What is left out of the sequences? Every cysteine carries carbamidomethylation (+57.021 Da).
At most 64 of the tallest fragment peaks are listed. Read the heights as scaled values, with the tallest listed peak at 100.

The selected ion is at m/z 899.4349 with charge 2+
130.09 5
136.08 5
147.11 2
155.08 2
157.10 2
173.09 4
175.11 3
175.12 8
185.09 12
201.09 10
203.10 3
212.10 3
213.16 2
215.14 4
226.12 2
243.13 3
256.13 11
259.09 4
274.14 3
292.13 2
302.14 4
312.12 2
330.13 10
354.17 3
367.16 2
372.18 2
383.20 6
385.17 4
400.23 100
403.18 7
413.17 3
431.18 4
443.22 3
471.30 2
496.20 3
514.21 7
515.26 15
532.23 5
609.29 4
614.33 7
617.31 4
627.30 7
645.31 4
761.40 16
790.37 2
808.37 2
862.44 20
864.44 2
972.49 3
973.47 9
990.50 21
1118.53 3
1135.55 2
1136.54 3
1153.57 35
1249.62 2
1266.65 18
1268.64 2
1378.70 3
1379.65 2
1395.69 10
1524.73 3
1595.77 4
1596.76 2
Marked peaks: 175.12 y1 +R | 400.23 y3 +PQ | 515.26 y4 +D | 614.33 y5 +V | 761.40 y6 +F | 862.44 y7 +T | 990.50 y8 +Q | 1153.57 y9 +Y | 1266.65 y10 +L | 1395.69 y11 +E | 1524.73 y12 +E | 1595.77 y13 +A | 203.10 b2 +TT | 274.14 b3 +A | 403.18 b4 +E | 532.23 b5 +E | 645.31 b6 +L | 808.37 b7 +Y | 383.20 y3-NH3 | 972.49 y8-H2O | 973.47 y8-NH3 | 1135.55 y9-H2O | 1136.54 y9-NH3 | 1249.62 y10-NH3 | 185.09 b2-H2O | 256.13 b3-H2O | 385.17 b4-H2O | 514.21 b5-H2O | 627.30 b6-H2O | 790.37 b7-H2O | 175.11 a2 | 617.31 a6 | 155.08 TA-H2O internal | 173.09 TA internal | 201.09 AE internal | 215.14 EL-CO internal | 226.12 PQ internal | 243.13 EL internal | 259.09 EE internal | 292.13 YQ internal | 302.14 TAE internal | 312.12 AEE-H2O internal | 330.13 AEE internal | 354.17 EEL-H2O internal | 372.18 EEL internal | 431.18 TAEE internal | 443.22 AEEL internal | 136.08 Y immonium
Call: TTAEELYQTFVDPQR
P(correct): 0.99
Mods: none; Formula: C79H120N20O28; Calculated monoisotopic mass: 1796.8581 Da; Backbone bonds with an ion: 12 of 14; Order not fixed by the main ion series: P13-Q14

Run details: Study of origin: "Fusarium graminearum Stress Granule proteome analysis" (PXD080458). The material is from Fusarium graminearum. Stress granule-enriched fraction separated by SDS-PAGE; bands excised and trypsin digested; EASY-nLC-1000 with PepMap C18, 90 min gradient; Q Exactive, positive mode, data-dependent top-10 HCD. The sample: extract: stress granule-enriched fraction. The proteins were cleaved with trypsin. Data were collected on Q Exactive.